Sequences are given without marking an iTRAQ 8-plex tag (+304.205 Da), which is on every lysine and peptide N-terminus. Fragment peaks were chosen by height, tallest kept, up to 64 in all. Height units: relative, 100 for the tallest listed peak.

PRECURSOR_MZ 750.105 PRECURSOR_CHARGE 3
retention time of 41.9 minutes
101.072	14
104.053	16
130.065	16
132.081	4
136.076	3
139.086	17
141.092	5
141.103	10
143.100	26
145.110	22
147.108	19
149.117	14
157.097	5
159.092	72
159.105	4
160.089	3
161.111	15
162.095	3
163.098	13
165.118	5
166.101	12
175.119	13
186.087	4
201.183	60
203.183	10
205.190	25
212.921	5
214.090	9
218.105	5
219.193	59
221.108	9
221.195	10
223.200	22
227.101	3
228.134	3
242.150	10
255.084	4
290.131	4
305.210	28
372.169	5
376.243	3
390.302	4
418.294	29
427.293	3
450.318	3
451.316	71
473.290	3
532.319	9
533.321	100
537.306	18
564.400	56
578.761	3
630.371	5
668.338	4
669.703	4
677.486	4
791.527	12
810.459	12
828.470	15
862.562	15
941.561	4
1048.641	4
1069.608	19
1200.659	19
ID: IDPPTLQMWANILK [almost certain, 99%]
Modified residues: only the fixed ones | Chemical formula: C90[13C]14H170N24[15N]2O26S | Monoisotopic mass: 2247.2911 Da | Share of listed intensity explained: 52% | Bonds covered: 12 of 13 | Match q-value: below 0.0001 | Protein's organism: Acanthochromis polyacanthus
Peak annotations:
533.321 b2
159.092 imm. W
451.316 y1
564.400 y2
418.294 b1
305.210 whole tag
1200.659 b8
1069.608 b7
104.053 imm. M
828.470 b5
862.562 y5
101.072 imm. Q
810.459 b5-H2O
791.527 y4
242.150 int. LQ
630.371 b3
668.338 int. PPTLQM
941.561 b6
1048.641 y6
677.486 y3
186.087 int. AN
390.302 a1
228.134 int. NI

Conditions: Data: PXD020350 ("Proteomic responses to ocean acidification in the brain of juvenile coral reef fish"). The sample analysed here came from Acanthochromis polyacanthus. Conditions of this sample: material: whole brain; time: juvenile, 5 weeks old; extract: protein, tryptic peptides, SCX fractionated; mixed channels: control and elevated CO2 (short-term, long-term, inter-generational) for sensitive and tolerant parental phenotypes. The proteins underwent trypsin digestion. Instrument used: Q Exactive HF.